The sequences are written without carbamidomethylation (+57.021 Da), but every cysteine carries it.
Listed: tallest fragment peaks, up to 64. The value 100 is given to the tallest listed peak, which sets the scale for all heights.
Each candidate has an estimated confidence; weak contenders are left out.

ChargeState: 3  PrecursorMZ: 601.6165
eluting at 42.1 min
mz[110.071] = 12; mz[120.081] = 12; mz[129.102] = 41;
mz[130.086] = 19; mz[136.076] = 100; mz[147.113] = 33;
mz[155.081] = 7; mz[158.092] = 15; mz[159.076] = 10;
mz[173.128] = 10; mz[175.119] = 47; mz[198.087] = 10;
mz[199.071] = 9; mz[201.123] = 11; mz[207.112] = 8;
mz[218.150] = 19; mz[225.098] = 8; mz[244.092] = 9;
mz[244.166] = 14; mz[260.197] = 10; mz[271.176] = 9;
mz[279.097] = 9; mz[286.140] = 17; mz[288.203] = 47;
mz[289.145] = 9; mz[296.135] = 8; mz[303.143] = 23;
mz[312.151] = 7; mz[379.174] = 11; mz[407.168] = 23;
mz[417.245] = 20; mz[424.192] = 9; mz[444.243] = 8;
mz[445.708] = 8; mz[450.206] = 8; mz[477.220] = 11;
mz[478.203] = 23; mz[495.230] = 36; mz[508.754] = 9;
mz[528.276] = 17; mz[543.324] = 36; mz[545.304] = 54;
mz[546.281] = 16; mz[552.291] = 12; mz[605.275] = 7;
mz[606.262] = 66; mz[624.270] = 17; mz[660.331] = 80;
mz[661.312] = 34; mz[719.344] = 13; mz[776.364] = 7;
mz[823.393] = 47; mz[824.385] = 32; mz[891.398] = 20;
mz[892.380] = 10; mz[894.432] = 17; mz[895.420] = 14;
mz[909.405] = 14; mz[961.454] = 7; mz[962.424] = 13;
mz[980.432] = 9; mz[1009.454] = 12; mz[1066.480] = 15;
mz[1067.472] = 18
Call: QASHAQ[Deamidated]LGDAYDQEIR
Probability: 0.98
Formula: C75H115N23O29
Monoisotopic mass: 1801.8231 Da
Bonds covered: 12 of 15
From protein: Neurofilament medium polypeptide (NEFM, P07197)
Species: Homo sapiens
Order not fixed by the main ion series: Q1-H4
Fragment ions: 110.071 -> immonium H, 136.076 -> immonium Y, 158.092 -> y1-NH3, 159.076 -> int AS, 175.119 -> y1, 225.098 -> int SH, 244.092 -> int DQ, 271.176 -> y2-NH3, 279.097 -> int YD, 286.140 -> int LGD, 288.203 -> y2, 296.135 -> int ASH, 407.168 -> b4-NH3, 417.245 -> y3, 424.192 -> b4, 477.220 -> b5-H2O, 478.203 -> b5-NH3, 495.230 -> b5, 528.276 -> y4-NH3, 545.304 -> y4, 606.262 -> b6-H2O, 624.270 -> b6, 660.331 -> y5, 719.344 -> b7-H2O, 776.364 -> b8-H2O, 823.393 -> y6, 891.398 -> b9-H2O, 892.380 -> b9-NH3, 894.432 -> y7, 909.405 -> b9, 962.424 -> b10-H2O, 1009.454 -> y8, 1066.480 -> y9

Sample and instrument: Organism of origin: Homo sapiens. Proteins were subjected to digestion with trypsin. Fragmentation = HCD.